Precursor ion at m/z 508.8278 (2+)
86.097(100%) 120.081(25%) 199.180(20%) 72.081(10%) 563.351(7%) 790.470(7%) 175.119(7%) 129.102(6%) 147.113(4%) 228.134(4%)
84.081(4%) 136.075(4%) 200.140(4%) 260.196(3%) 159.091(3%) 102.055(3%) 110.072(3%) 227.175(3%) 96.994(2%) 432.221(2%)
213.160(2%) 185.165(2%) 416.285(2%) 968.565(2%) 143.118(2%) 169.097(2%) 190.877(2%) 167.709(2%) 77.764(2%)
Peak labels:
mz,ion
147.113,y1+
260.196,y2+
416.285,y4+
563.351,y5+
227.175,b2+
129.102,y1-H2O+
199.180,a2+
185.165,internal VI-CO
200.140,internal LN-CO
213.160,internal VI
228.134,internal LN
432.221,internal NIFG
72.081,V immonium
84.081,K-NH3 immonium
86.097,L/I immonium
120.081,F immonium
Putative peptide: ILNIFGVIK, 99%
Modified residues: none
Theoretical neutral mass: 1015.6430 Da
Share of listed intensity explained: 84%
Backbone bonds with an ion: 5 of 8
From protein: Transferrin receptor protein 1 (TFRC, P02786)
Position in protein: 386-394
Organism: Homo sapiens
Observed mass: 1015.641 Da

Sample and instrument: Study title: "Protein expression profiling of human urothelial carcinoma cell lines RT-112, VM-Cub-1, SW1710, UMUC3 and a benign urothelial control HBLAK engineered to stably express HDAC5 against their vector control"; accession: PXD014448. The sample is from Homo sapiens. Experimental condition: strain: VM-CUB-1; material: cultured cells; genotype: empty vector control; health: urothelial carcinoma; medium: DMEM GlutaMAX with 10% fetal calf serum. The proteins underwent trypsin digestion. Mass spectrometer Q Exactive, fragmentation HCD.